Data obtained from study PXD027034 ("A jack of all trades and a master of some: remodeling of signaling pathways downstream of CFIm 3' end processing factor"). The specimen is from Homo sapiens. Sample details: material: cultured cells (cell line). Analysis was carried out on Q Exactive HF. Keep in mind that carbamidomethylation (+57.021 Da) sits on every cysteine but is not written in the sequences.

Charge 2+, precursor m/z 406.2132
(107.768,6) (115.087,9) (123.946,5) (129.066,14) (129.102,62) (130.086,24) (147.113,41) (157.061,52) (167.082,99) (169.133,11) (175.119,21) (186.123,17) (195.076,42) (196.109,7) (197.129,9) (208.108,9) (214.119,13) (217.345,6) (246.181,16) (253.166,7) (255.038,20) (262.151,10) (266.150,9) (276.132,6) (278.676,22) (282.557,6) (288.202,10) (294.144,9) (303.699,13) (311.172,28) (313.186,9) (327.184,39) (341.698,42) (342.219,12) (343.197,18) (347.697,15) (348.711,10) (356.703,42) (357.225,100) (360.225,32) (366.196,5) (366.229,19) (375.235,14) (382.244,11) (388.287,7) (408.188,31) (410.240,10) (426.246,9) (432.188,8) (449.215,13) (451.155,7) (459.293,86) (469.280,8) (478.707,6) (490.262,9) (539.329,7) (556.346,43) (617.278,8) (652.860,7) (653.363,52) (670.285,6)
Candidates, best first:
1. RKS[Phospho]GGVK, 99%
PTMs: phosphorylation on S3 | Elemental formula: C30H59N12O12P | Theoretical neutral mass: 810.4113 Da | Bond coverage: 3 of 6 | Observed mass: 810.412 Da | Order not shown by the fragments: R1-S3
Peak labels:
| m/z | ion |
|---|---|
| 147.113 | y1 |
| 246.181 | y2 |
| 360.225 | y4 |
| 129.102 | y1-H2O |
| 130.086 | y1-NH3 |
| 342.219 | y4-H2O |
| 343.197 | y4-NH3 |
| 357.225 | p-H3PO4²⁺ |